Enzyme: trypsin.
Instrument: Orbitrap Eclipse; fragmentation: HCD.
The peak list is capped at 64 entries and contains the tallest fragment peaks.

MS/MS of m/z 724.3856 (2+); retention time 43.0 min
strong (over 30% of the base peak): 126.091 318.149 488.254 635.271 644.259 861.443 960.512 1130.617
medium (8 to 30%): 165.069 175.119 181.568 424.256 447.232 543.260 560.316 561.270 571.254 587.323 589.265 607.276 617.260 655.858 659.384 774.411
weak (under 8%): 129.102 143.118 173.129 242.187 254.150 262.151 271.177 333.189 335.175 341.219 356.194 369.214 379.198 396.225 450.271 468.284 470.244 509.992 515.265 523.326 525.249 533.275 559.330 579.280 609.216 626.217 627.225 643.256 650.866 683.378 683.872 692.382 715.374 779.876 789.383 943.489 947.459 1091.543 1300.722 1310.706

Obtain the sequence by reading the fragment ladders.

For precursor m/z 724.3856 and charge 2+: neutral mass 1446.757 Da.

For the y series, read from the C-terminus and start from water plus a proton (19.018):
y1 175.119: +156.101 = R
y2 262.151: +87.032 = S
y3 333.189: +71.038 = A
y4 447.232: +114.043 = N
y5 560.316: +113.084 = L/I
y6 659.384: +99.068 = V
y7 774.411: +115.027 = D
y8 861.443: +87.032 = S
y9 960.512: +99.069 = V
y? 1130.617: +170.105 = a gap (could be A + V, or G + L/I, in either order)
y? 1300.722: +170.105 = a gap (could be A + V, or G + L/I, in either order)
MH+ minus the last y ion: 147.04 = M(+15.99)

In the b series, reading runs from the N-terminus and begins at a proton (1.007):
b? 318.149: +317.142 = a gap (residues unknown)
b? 488.254: +170.105 = a gap (could be A + V, or G + L/I, in either order)
b? 587.323: +99.069 = V
b? 789.383: +202.060 = a gap (could be A + M, or D + S, in either order)

What the steps support is M[Oxidation]<170.105><170.105>VSDVLNASR; they leave the rest open. Leu and Ile weigh the same, so both are written L.

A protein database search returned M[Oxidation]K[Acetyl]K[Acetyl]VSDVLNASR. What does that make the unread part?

Gap 170.105 -> K[Acetyl] (170.106)
Gap 170.105 -> K[Acetyl] (170.106)
Calculated mass 1446.750 Da; observed 1446.757 Da.

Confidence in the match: strong
Peak identities: imm K(ac)-NH3 = 126.091, imm K(ac) = 143.118, y1 = 175.119, b2-CH4SO = 254.150, y2 = 262.151, b2 = 318.149, y3 = 333.189, internal-K[Acetyl]K[Acetyl] = 341.219, y7-NH3++ = 379.198, b3-CH4SO = 424.256, y4 = 447.232, b3-H2O = 470.244, b3 = 488.254, b4-CH4SO = 523.326, a4 = 559.330, y5 = 560.316, b4 = 587.323, y11++ = 650.866, y6 = 659.384, precursor-CH4SO++ = 692.382, precursor-H2O++ = 715.374, y7 = 774.411, b6 = 789.383, y8 = 861.443, y9-NH3 = 943.489, y9 = 960.512, y10 = 1130.617, y11 = 1300.722